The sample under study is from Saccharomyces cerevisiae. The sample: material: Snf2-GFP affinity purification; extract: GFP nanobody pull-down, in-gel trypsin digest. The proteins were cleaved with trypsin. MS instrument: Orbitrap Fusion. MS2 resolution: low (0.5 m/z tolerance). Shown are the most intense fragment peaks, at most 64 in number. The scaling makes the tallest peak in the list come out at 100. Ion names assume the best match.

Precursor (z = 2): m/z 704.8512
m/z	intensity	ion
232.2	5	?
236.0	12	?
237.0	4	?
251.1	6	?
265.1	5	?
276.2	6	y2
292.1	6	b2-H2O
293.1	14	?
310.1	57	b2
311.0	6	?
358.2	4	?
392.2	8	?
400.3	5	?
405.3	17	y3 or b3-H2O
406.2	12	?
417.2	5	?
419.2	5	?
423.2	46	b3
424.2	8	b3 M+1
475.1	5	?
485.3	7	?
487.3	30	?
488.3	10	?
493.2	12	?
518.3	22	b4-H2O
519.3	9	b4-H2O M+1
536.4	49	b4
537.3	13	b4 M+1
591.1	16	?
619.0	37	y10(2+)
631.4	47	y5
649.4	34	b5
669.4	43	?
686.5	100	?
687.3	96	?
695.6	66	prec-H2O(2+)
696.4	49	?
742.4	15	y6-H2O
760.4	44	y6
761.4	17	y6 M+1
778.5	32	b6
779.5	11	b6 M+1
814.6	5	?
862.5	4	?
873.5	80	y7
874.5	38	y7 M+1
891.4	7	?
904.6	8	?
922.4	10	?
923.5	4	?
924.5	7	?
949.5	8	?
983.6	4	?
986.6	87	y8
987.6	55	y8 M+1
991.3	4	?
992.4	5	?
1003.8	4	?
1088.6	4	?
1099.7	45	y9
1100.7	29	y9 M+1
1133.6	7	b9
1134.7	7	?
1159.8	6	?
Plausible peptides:
- D[Carbamidomethyl]HLIIEPEEEK	low, 50%
- [Carbamidomethyl]-DHLIIEPEEEK	very low, 20%